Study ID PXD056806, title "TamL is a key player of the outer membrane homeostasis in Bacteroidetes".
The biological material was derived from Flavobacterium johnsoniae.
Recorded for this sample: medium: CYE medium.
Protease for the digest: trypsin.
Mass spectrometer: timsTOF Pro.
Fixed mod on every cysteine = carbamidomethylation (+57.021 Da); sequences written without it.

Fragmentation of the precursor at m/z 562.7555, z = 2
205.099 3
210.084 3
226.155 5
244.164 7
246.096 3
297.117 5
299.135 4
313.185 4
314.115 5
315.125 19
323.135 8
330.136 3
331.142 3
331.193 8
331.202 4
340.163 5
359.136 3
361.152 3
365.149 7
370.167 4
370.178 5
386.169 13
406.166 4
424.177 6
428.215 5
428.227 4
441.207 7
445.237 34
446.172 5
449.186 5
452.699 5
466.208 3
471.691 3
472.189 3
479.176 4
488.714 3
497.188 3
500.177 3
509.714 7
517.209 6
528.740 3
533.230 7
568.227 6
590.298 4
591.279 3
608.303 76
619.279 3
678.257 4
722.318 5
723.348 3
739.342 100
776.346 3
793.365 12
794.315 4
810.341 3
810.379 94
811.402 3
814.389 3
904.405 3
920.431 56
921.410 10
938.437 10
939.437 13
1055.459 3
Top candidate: ADQAMYNSPK
Match confidence: 99%
Alternative assignments: none in contention
Modifications: none
Error: -0.3 ppm
Share of listed intensity explained: 75%
Backbone bonds with an ion: 7 of 9
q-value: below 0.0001
Labelled peaks:
m/z 244.164: y2
m/z 331.202: y3
m/z 445.237: y4
m/z 608.303: y5
m/z 739.342: y6
m/z 370.178: y6^2
m/z 810.379: y7
m/z 938.437: y8
m/z 315.125: b3
m/z 386.169: b4
m/z 517.209: b5
m/z 794.315: b7
m/z 226.155: y2-H2O
m/z 313.185: y3-H2O
m/z 428.215: y4-NH3
m/z 590.298: y5-H2O
m/z 591.279: y5-NH3
m/z 722.318: y6-NH3
m/z 793.365: y7-NH3
m/z 920.431: y8-H2O
m/z 921.410: y8-NH3
m/z 297.117: b3-H2O
m/z 500.177: b5-NH3
m/z 299.135: NSP internal
m/z 331.142: QAM internal
m/z 446.172: DQAM internal